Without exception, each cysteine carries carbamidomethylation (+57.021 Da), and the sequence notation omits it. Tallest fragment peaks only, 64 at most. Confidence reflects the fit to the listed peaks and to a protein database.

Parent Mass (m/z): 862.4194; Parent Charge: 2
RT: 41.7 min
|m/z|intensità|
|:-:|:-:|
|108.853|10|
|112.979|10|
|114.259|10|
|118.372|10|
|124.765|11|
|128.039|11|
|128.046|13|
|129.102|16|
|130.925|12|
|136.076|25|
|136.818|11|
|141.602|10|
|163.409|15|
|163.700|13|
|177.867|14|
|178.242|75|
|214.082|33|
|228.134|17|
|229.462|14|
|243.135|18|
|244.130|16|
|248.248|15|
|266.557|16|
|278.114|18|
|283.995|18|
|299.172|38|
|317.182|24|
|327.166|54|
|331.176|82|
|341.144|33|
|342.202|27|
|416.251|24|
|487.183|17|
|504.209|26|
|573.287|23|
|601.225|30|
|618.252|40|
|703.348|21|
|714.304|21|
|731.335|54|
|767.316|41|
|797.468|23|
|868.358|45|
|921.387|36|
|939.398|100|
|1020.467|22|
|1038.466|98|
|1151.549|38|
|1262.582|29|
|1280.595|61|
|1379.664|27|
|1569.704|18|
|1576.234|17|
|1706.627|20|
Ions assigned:
129.102 y1-H2O
214.082 b3-H2O
327.166 b4-H2O
331.176 y2-H2O
342.202 internal LVE
573.287 b6
767.316 y6
868.358 y7
921.387 y8-H2O
939.398 y8
1020.467 y9-H2O
1038.466 y9
1151.549 y10
1262.582 y11-H2O
1280.595 y11
1379.664 y12
Proposed sequence: GSSLVEIVATCNSGW[Oxidation]K (toss-up)

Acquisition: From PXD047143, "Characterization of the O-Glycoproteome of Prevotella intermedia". In terms of species, the sample is from Prevotella intermedia ATCC 25611 = DSM 20706. Conditions of this sample: strain: ATCC 25611. The enzyme used for digestion was trypsin. How were the spectra acquired? On Orbitrap Fusion Lumos, using HCD.